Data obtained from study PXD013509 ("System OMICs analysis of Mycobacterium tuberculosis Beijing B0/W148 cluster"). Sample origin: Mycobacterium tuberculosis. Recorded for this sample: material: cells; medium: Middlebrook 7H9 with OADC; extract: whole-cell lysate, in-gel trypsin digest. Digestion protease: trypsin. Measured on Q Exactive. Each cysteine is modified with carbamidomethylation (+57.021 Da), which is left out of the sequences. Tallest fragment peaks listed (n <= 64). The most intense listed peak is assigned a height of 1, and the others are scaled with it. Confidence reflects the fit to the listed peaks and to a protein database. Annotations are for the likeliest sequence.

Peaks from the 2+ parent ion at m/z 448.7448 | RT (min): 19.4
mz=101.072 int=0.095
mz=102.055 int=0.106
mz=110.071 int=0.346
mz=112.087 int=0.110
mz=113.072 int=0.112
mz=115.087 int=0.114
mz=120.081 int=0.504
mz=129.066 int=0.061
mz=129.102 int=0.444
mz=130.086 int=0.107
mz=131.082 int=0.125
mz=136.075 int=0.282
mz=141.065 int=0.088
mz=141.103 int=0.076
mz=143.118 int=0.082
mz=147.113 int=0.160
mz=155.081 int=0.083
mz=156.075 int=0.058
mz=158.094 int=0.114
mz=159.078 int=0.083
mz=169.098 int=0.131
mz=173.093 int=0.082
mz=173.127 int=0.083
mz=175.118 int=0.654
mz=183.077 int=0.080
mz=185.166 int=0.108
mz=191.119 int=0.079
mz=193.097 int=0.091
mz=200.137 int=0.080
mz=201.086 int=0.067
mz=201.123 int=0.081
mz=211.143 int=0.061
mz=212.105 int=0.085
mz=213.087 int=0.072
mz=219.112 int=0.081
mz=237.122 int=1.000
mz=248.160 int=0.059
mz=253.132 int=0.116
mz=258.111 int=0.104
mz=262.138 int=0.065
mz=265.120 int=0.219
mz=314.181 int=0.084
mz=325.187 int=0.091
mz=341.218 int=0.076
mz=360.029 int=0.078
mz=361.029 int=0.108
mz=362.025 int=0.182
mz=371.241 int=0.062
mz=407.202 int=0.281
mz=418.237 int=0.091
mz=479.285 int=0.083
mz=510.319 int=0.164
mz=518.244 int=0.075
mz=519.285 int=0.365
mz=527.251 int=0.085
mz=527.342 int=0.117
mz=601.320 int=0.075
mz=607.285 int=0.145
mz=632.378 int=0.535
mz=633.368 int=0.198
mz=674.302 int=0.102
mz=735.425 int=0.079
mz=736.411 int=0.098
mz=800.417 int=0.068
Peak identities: 175.118 = y1 +R | 418.237 = y4 +SGV | 519.285 = y5 +T | 632.378 = y6 +I | 265.120 = b2 +TY | 158.094 = y1-NH3 | 314.181 = y3-NH3 | 237.122 = a2 | 112.087 = imm(R-NH3) | 136.075 = imm(Y)
Call: TYITSGVR
Confidence: firm, 98%
Modified residues: none
Formula: C39H65N11O13
Calculated mass: 895.4763 Da
Error: -1.4 ppm
Share of listed intensity explained: 35%
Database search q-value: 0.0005
From protein: Acyl-CoA dehydrogenase (fadE13, A0A045IMH9)
Residues: 156-163
Observed mass: 895.475 Da